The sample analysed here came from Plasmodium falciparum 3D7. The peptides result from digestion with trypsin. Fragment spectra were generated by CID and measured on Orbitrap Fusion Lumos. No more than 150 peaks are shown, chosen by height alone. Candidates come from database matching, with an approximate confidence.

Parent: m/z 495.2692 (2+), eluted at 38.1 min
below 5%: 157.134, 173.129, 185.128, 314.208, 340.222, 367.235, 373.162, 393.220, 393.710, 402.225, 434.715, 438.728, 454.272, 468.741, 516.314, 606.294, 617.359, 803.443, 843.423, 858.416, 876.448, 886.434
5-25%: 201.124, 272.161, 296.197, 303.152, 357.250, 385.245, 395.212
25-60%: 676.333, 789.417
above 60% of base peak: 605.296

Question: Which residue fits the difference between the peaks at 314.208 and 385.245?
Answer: Measured gap 71.037 versus residue mass 71.037: a match to alanine (A).

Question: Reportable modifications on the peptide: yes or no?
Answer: Yes. Mods: oxidation on M7.

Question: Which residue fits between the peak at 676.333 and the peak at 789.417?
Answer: Spacing 113.084 -> leucine or isoleucine (L/I), residue mass 113.084.

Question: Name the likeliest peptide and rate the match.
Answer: LSLAPDM(ox)VK, 98%

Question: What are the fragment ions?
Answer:
y3	393.220
y5	605.296
y5++	303.152
y6	676.333
y7	789.417
y7++	395.212
y8	876.448
y8++	438.728
b2	201.124
b3	314.208
b4	385.245
b8	843.423
b3-H2O	296.197
b4-H2O	367.235
a2	173.129
a4	357.250
internal-LA-CO	157.134
internal-LA	185.128
internal-SLA	272.161